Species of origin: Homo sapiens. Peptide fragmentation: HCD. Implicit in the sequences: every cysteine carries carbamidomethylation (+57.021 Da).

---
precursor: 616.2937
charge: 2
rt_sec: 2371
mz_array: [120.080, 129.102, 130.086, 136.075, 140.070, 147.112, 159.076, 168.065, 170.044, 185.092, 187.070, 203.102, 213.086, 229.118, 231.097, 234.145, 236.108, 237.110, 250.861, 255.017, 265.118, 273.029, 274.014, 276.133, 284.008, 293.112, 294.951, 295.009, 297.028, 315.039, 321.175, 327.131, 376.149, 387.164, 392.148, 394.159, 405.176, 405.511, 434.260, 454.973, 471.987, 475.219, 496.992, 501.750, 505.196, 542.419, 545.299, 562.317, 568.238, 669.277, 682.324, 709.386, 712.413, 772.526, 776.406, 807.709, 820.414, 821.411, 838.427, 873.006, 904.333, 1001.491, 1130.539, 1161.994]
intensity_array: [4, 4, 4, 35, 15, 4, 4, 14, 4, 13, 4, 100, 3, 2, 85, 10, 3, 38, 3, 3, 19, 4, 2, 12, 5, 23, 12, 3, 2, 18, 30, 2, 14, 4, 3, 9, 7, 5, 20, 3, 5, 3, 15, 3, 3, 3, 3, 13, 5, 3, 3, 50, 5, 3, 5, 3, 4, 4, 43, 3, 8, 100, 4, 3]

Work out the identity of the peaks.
{"147.112": "y1 +K", "234.145": "y2 +S", "321.175": "y3 +S", "434.260": "y4 +I", "562.317": "y5 +Q", "709.386": "y6 +F", "838.427": "y7 +E", "1001.491": "y8 +Y", "1130.539": "y9 +E", "231.097": "b2 +TE", "394.159": "b3 +Y", "129.102": "y1-H2O", "130.086": "y1-NH3", "820.414": "y7-H2O", "213.086": "b2-H2O", "376.149": "b3-H2O", "505.196": "b4-H2O", "203.102": "a2", "265.118": "internal-EY-CO", "276.133": "internal-FQ", "293.112": "internal-EY", "387.164": "internal-EFQ-H2O", "405.176": "internal-EFQ", "568.238": "internal-YEFQ", "120.080": "F immonium", "136.075": "Y immonium"}

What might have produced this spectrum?
TEYEFQISSK
Match probability: 99%

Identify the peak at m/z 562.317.
Identity of m/z 562.317: y5 - the last 5 residues (QISSK), charge 1+.

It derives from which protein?
Interleukin-12 receptor subunit beta-2 (IL12RB2, Q99665), residues 288 to 297.

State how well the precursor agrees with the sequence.
Using the theoretical m/z of 616.2957, one obtains an error of -3.2 ppm.

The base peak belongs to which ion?
The ion y8 accounts for m/z 1001.491: the last 8 residues (YEFQISSK), charge 1+.